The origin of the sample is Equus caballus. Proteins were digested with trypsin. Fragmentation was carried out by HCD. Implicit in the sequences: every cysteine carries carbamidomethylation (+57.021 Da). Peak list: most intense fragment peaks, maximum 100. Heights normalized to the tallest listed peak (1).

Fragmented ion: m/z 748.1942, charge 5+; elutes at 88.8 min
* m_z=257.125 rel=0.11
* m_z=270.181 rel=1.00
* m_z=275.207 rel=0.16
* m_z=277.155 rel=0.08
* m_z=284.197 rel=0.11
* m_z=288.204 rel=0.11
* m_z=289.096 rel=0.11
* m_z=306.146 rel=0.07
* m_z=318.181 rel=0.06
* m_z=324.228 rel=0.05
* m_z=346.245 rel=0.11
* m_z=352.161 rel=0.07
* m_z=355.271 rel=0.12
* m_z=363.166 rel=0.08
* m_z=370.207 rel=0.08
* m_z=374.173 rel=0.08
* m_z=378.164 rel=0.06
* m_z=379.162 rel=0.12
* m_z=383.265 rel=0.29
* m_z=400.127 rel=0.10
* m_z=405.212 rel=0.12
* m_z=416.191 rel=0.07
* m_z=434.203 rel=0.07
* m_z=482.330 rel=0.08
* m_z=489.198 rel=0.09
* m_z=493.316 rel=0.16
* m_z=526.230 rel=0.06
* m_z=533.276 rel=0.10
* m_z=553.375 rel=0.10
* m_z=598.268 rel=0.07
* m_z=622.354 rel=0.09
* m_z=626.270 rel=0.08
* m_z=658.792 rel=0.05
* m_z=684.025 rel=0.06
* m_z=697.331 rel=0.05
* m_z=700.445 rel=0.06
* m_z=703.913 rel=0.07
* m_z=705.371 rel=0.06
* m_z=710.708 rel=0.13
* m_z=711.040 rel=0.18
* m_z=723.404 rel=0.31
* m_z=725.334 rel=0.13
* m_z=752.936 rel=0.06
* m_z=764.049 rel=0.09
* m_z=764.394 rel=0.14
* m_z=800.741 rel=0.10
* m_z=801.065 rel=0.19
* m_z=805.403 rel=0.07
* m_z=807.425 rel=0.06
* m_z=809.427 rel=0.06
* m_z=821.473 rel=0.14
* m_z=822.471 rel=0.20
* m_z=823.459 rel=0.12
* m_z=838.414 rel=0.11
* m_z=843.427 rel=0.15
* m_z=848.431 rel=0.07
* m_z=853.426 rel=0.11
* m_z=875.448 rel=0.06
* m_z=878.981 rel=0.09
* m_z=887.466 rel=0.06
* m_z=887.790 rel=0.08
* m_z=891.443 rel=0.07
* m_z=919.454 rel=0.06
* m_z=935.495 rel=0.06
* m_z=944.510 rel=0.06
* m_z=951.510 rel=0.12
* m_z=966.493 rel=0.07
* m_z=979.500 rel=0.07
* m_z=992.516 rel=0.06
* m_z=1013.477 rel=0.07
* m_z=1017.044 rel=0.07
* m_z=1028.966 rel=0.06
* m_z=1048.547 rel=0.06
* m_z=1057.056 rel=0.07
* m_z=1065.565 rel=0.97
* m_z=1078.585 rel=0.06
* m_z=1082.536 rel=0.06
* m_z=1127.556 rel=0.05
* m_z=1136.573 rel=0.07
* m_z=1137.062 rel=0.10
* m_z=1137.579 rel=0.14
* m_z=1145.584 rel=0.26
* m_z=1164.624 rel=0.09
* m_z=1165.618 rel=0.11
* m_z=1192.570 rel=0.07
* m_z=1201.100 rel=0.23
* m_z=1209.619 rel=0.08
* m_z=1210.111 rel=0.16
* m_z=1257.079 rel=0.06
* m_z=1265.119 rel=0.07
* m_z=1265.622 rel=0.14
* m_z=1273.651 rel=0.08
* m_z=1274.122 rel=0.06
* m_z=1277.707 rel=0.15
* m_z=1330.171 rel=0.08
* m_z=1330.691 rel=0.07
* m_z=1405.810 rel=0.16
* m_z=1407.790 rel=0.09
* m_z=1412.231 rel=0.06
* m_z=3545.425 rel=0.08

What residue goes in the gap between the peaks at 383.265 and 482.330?
The difference is 99.065, which corresponds to valine (V), residue mass 99.068.

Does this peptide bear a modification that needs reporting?
No modifications to list.

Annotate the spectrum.
| m/z | ion |
|---|---|
| 257.125 | internal QQ |
| 270.181 | b3 |
| 275.207 | y2 |
| 277.155 | internal YL |
| 284.197 | internal LVA |
| 289.096 | internal QC |
| 306.146 | internal AFS |
| 318.181 | internal VAF |
| 346.245 | y3 |
| 352.161 | internal DHV |
| 355.271 | a4 |
| 363.166 | internal FSQ |
| 370.207 | internal LQQ |
| 374.173 | internal PFE |
| 378.164 | internal TEF |
| 379.162 | internal SQY |
| 383.265 | b4 |
| 405.212 | internal QYL |
| 434.203 | internal AFSQ |
| 482.330 | b5 |
| 489.198 | internal PFED |
| 493.316 | y4 |
| 526.230 | internal FSQY |
| 533.276 | y9++ |
| 553.375 | b6 |
| 622.354 | y5 |
| 700.445 | b7 |
| 710.708 | y18+++ |
| 711.040 | y18+++ isotope |
| 723.404 | y6 |
| 752.936 | y13++ |
| 764.049 | y19+++ |
| 821.473 | y14++ |
| 822.471 | y7 |
| 878.981 | y15++ |
| 951.510 | y8 |
| 1017.044 | y17++ |
| 1048.547 | y9-NH3 |
| 1057.056 | y18-NH3++ |
| 1065.565 | y9 |
| 1078.585 | b10 |
| 1136.573 | y19-H2O++ |
| 1137.062 | y19-NH3++ |
| 1145.584 | y19++ |
| 1164.624 | y10 |
| 1165.618 | y10 isotope |
| 1201.100 | y20-NH3++ |
| 1209.619 | y20++ |
| 1210.111 | y20++ isotope |
| 1265.119 | y21-NH3++ |
| 1265.622 | y21-NH3++ isotope |
| 1273.651 | y21++ |
| 1277.707 | y11 |
| 1330.171 | y22++ |
| 1405.810 | y12 |

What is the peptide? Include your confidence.
1. GLVLVAFSQYLQQCPFEDHVKLVNEVTEFAKK: 0.99

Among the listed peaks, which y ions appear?
y2, y3, y4, y5, y6, y7, y8, y9, y10, y11, y12, y13, y14, y15, y17, y18, y19, y20, y21 and y22.

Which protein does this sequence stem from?
Albumin (ALB, P35747), residues 45 to 76.

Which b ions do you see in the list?
b3, b4, b5, b6, b7 and b10.

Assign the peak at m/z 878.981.
m/z: 878.981 | Ion: y15++ | Description: the last 15 residues (DHVKLVNEVTEFAKK), charge 2+